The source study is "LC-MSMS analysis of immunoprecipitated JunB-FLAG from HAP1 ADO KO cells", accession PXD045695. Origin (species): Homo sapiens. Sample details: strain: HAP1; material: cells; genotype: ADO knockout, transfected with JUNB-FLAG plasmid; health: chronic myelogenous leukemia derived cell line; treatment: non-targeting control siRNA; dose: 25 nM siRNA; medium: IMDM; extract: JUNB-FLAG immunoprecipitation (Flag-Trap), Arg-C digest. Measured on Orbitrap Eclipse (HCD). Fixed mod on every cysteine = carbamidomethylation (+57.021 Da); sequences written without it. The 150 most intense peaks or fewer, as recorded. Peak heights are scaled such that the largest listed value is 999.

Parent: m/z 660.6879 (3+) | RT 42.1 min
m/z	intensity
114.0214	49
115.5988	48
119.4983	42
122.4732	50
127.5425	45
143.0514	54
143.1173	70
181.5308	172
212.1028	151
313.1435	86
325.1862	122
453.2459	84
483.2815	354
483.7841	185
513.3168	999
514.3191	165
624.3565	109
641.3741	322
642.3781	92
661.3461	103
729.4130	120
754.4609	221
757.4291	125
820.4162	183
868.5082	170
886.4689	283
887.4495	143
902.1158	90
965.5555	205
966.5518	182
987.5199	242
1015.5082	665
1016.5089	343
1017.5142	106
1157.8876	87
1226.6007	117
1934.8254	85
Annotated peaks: [(513.32, "y4"), (641.37, "y5"), (754.46, "y6"), (868.51, "y7"), (965.56, "y8"), (483.28, "y8++"), (757.43, "b7"), (886.47, "b8"), (1015.51, "b9"), (1226.60, "b11"), (624.36, "y5-NH3"), (143.12, "a2"), (987.52, "a9"), (212.10, "internal PN"), (325.19, "internal PNL"), (453.25, "internal PNLQ"), (483.78, "y8++ isotope"), (514.32, "y4 isotope"), (642.38, "y5 isotope"), (966.55, "y8 isotope"), (1016.51, "b9 isotope"), (1017.51, "b9 2nd isotope")]
Top candidate: GIERSTLEEPNLQPLQR (confidence 0.90)
Mods: none
Chemical formula: C84H142N26O29
Precursor mass error: -0.9 ppm
Source protein: Coiled-coil domain-containing protein 80 (CCDC80, Q76M96)
Protein's organism: Homo sapiens
Observed mass: 1979.042 Da